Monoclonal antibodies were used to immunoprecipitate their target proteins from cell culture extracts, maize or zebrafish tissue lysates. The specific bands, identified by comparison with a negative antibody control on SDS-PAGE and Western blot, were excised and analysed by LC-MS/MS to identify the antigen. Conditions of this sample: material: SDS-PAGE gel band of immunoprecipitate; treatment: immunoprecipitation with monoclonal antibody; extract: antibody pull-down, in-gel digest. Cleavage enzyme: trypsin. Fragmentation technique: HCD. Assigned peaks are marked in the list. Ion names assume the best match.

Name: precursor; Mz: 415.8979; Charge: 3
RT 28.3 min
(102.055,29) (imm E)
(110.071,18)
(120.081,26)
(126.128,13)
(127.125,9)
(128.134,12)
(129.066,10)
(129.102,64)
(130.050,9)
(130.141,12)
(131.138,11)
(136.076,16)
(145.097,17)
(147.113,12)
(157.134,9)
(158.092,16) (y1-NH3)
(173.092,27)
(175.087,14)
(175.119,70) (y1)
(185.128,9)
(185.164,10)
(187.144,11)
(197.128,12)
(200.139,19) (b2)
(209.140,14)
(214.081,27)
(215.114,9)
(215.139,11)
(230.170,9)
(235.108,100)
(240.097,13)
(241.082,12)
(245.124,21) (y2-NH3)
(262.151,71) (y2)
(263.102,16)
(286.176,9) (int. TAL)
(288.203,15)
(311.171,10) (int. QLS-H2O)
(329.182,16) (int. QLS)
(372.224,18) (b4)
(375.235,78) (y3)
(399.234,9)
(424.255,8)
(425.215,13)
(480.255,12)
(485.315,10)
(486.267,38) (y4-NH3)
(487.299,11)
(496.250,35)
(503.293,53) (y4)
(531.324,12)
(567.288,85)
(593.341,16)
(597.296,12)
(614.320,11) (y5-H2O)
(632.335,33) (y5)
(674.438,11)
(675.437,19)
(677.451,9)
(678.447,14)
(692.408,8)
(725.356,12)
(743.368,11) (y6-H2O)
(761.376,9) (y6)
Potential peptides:
- AKTALEEQLSR [99%]
Mods: none
Calculated monoisotopic mass: 1244.6725 Da
Share of listed intensity explained: 38%
From protein: Unconventional myosin-XVIIIa (MYO18A, Q92614)
Residues whose order the peaks leave open: A1-K2, T3-A4